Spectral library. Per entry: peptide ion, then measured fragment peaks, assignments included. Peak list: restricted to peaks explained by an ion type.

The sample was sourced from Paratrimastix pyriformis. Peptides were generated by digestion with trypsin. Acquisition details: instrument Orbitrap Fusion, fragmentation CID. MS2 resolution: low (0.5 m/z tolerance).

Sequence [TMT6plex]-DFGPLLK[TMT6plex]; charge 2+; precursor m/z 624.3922
BEGIN PEAKS
345.25; I=94 b1+
376.36; I=86 y1+
377.21; I=6 y1+ isotope
464.30; I=32 a2+
489.42; I=48 y2+
490.39; I=5 y2+ isotope
492.34; I=54 b2+
493.49; I=7 b2+ isotope
521.42; I=3 a3+
549.27; I=76 b3+
550.33; I=4 b3+ isotope
602.34; I=11 y3+
615.43; I=70 p-H2O++
646.42; I=5 b4+
699.52; I=83 y4+
700.70; I=13 y4+ isotope
731.42; I=12 a5+
756.53; I=91 y5+
757.63; I=5 y5+ isotope
759.41; I=44 b5+
872.62; I=57 b6+
903.73; I=100 y6+
END PEAKS
Estimated probability: 99%

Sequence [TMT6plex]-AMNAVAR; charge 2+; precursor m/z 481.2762
BEGIN PEAKS
157.11; I=2 y1-H2O+
158.03; I=12 y1-NH3+
175.16; I=43 y1+
229.19; I=20 y2-NH3+
246.20; I=4 y2+
273.35; I=7 a1+
301.25; I=14 b1+
328.20; I=3 y3-NH3+
416.29; I=6 y4+
432.34; I=9 b2+
433.22; I=1 b2+ isotope
472.46; I=61 p-H2O++
513.25; I=5 y5-NH3+
530.32; I=9 y5+
546.21; I=19 b3+
547.04; I=3 b3+ isotope
589.35; I=7 a4+
617.31; I=78 b4+
661.30; I=27 y6+
716.46; I=100 b5+
787.51; I=79 b6+
END PEAKS
Estimated probability: 99%

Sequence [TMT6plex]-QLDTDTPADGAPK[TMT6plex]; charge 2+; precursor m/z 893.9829
BEGIN PEAKS
330.37; I=4 a1+
358.28; I=10 b1+
376.29; I=4 y1+
471.28; I=10 b2+
473.32; I=84 y2+
474.26; I=30 y2+ isotope
586.34; I=55 b3+
587.33; I=20 b3+ isotope
601.40; I=100 y4+
602.35; I=45 y4+ isotope
687.30; I=5 b4+
688.45; I=2 b4+ isotope
716.38; I=4 y5+
784.42; I=2 b5-H2O+
802.40; I=79 b5+
803.33; I=51 b5+ isotope
867.49; I=3 y7-NH3+
885.28; I=85 p-H2O++
903.46; I=6 b6+
967.64; I=2 y8-H2O+
968.46; I=5 y8-NH3+
985.57; I=37 y8+
1071.44; I=2 b8+
1100.58; I=3 y9+
1168.59; I=3 b9-H2O+
1169.64; I=4 b9-NH3+
1186.64; I=62 b9+
1201.83; I=20 y10+
1243.75; I=2 b10+
1314.72; I=23 b11+
1429.85; I=5 y12+
END PEAKS
Estimated probability: 99%

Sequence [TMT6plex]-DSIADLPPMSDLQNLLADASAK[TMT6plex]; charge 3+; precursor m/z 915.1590
BEGIN PEAKS
376.36; I=44 y1+
377.27; I=4 y1+ isotope
447.35; I=22 y2+
448.30; I=5 y2+ isotope
534.25; I=25 y3+
535.20; I=9 y3+ isotope
545.32; I=7 b3+
605.36; I=17 y4+
616.37; I=5 b4+
720.28; I=21 y5+
721.30; I=11 y5+ isotope
731.34; I=18 b5+
732.21; I=5 b5+ isotope
791.29; I=22 y6+
844.42; I=100 b6+
845.50; I=49 b6+ isotope
863.99; I=14 b14++
904.51; I=23 y7+
905.47; I=10 y7+ isotope
920.88; I=28 b15++
950.33; I=9 y16++
976.94; I=14 b16++
1012.92; I=20 b17++
1070.14; I=5 b18++
1105.52; I=11 b19++
1131.57; I=3 y9+
1149.45; I=29 b20++
1151.59; I=3 b9-H2O+
1169.69; I=4 b9+
1185.05; I=10 b21++
END PEAKS
Estimated probability: 99%

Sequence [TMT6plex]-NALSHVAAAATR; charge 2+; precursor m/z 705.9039
BEGIN PEAKS
316.33; I=5 a1+
344.21; I=25 b1+
387.32; I=8 a2+
415.32; I=32 b2+
418.35; I=6 y4+
426.28; I=14 b6++
461.87; I=33 b7++
489.18; I=15 y5+
497.43; I=37 b8++
528.29; I=33 b3+
529.35; I=9 b3+ isotope
532.90; I=49 b9++
560.26; I=23 y6+
615.34; I=24 b4+
659.34; I=23 y7+
660.40; I=4 y7+ isotope
697.10; I=100 p-H2O++
734.30; I=5 b5-H2O+
752.37; I=30 b5+
796.27; I=27 y8+
883.41; I=40 y9+
922.61; I=20 b7+
993.54; I=8 b8+
996.64; I=48 y10+
END PEAKS
Estimated probability: 99%